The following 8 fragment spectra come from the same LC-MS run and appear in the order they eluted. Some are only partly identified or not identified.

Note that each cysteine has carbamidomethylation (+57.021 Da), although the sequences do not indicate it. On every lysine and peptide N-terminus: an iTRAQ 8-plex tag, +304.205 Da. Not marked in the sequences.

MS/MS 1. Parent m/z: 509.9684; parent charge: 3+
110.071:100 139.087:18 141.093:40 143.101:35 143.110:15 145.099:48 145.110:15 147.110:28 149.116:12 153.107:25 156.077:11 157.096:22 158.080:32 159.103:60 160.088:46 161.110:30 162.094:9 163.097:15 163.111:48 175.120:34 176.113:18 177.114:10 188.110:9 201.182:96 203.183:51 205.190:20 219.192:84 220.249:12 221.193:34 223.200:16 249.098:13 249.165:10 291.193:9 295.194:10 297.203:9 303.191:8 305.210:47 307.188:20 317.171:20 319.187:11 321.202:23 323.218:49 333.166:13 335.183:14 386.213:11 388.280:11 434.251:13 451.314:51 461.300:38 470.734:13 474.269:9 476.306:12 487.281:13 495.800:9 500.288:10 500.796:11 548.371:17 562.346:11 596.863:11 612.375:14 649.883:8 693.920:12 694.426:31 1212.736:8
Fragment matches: -
Peptide matches: no reliable match

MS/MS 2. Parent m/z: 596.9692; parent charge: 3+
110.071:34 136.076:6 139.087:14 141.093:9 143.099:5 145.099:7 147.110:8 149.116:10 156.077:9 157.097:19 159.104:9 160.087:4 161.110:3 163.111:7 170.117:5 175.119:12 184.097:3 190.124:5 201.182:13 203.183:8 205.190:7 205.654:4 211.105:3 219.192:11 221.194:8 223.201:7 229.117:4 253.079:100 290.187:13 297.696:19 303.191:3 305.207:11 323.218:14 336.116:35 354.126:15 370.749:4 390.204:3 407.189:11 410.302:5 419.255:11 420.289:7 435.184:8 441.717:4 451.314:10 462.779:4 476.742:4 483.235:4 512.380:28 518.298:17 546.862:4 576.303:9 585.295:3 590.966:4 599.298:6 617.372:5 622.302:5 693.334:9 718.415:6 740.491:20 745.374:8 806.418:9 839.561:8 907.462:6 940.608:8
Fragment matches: 110.071 is H immonium; 175.119 is y1; 419.255 is b1; 441.717 is b5^2; 483.235 is b6-H2O^2; 590.966 is prec-H2O^3; 622.302 is y5; 693.334 is y6; 745.374 is b4; 806.418 is y7; 907.462 is y8
Peptide matches:
1. NPNDHTLASICSR - 0.90

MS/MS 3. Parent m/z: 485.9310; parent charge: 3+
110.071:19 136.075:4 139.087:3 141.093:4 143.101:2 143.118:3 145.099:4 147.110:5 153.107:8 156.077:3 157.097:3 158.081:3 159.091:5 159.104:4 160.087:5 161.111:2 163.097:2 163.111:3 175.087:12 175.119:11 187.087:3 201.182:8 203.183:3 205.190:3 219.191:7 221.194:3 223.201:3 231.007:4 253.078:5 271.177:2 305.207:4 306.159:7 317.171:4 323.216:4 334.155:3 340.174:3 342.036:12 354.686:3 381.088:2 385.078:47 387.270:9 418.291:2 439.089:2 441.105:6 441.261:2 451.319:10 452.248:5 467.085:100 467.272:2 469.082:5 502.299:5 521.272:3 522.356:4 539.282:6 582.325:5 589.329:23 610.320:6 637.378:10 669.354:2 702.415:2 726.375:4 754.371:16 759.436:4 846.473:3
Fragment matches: -
Peptide matches: unknown

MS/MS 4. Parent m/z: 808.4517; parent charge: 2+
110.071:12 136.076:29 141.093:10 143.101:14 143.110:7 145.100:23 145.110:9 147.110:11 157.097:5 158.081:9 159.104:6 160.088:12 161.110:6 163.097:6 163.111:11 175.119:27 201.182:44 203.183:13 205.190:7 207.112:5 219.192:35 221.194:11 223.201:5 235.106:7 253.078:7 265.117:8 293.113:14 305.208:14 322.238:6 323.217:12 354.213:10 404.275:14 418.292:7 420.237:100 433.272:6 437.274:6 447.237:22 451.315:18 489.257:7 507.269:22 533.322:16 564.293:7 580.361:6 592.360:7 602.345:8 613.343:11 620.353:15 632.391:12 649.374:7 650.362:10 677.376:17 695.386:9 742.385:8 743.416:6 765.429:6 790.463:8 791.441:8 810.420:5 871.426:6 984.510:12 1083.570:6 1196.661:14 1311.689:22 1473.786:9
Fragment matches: 175.119 is y1; 354.213 is y3-NH3; 420.237 is b1; 533.322 is b2; 613.343 is y6; 632.391 is b3; 742.385 is y7; 871.426 is y8; 984.510 is y9; 1083.570 is y10; 1196.661 is y11
Peptide matches:
1. DLVLEEGGQPVR - 0.98

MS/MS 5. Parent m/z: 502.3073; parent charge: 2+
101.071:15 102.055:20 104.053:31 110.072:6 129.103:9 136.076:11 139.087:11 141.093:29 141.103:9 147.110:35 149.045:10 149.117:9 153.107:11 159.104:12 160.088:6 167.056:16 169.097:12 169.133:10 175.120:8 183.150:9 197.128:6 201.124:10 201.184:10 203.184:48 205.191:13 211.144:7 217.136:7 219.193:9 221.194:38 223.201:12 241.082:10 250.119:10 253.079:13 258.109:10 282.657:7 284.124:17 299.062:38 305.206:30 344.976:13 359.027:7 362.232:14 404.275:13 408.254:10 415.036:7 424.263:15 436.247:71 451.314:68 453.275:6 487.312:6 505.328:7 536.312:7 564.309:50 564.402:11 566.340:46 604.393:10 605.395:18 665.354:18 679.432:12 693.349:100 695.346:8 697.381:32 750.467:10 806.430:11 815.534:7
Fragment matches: -
Peptide matches: no peptide assigned

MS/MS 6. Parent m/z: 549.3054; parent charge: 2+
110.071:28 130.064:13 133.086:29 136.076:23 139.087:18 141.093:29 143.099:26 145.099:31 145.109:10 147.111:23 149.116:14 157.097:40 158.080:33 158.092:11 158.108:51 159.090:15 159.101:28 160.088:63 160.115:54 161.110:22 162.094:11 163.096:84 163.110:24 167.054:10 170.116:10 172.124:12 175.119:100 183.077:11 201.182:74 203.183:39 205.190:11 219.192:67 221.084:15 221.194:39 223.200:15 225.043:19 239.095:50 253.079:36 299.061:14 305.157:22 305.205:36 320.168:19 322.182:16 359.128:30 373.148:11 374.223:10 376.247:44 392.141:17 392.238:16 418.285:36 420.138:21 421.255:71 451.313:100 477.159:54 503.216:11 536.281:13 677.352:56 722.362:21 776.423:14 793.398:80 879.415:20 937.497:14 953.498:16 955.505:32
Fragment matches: -
Peptide matches: unknown

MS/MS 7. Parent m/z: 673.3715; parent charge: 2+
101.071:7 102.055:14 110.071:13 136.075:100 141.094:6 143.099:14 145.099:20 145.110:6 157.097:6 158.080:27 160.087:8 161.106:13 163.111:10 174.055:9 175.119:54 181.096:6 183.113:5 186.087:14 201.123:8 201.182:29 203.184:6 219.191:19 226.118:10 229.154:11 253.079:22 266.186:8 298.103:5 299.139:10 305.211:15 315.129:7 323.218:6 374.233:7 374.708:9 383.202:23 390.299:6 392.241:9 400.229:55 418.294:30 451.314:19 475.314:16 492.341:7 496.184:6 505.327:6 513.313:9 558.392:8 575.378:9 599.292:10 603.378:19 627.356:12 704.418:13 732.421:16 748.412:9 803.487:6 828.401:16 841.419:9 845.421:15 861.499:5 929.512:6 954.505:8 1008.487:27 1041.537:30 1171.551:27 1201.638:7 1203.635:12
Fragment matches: 102.055 is E immonium; 136.075 is Y immonium; 175.119 is y1; 305.211 is whole tag; 392.241 is b1; 505.327 is b2; 599.292 is y4; 841.419 is y6; 861.499 is b5; 954.505 is y7
Peptide matches:
1. SIIENYFR - 0.75

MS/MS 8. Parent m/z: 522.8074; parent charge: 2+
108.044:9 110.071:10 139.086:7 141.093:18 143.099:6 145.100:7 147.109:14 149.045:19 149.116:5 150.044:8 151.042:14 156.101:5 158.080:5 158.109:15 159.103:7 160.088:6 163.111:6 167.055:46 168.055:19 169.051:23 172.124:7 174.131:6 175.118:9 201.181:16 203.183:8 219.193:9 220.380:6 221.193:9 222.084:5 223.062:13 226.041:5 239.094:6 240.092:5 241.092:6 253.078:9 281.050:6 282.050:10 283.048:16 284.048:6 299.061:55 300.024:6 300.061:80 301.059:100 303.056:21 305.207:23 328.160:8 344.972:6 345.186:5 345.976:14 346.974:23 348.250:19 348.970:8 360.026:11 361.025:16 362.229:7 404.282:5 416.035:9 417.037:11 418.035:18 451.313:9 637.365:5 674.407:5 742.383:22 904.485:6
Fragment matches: -
Peptide matches: no peptide assigned

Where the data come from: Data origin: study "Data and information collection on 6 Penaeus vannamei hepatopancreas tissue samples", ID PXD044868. Sample from Penaeus vannamei. The sample: material: hepatopancreas; treatment: white spot syndrome virus infection; time: 12 h post infection. The enzyme used for digestion was trypsin. Measurements were performed with Q Exactive HF as the instrument.